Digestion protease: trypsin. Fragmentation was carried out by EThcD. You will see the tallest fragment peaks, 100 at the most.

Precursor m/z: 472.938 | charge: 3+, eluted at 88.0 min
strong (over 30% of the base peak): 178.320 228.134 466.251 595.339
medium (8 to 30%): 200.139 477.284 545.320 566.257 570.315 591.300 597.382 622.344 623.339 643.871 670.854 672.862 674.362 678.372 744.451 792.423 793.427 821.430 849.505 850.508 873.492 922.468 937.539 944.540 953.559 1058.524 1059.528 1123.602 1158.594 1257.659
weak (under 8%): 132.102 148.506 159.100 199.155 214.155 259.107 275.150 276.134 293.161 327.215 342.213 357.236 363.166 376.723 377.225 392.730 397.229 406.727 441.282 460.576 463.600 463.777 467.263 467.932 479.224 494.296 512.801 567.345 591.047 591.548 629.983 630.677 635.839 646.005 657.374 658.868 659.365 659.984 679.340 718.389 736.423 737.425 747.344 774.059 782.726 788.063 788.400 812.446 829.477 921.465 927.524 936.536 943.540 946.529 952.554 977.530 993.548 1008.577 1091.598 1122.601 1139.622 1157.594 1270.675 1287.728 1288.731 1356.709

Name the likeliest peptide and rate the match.
NLPVRFEAFVPK 99%

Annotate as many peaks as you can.
595.339 → y10++
228.134 → b2
200.139 → a2
744.451 → c6
674.362 → z6
821.430 → z7
545.320 → z5
597.382 → c5
873.492 → c7
643.871 → z11++
342.213 → c3
1091.598 → c9
977.530 → z8
467.263 → p-NH3+++
397.229 → y10+++
441.282 → c4
1288.731 → c11 isotope
327.215 → z3
1287.728 → c11
993.548 → y8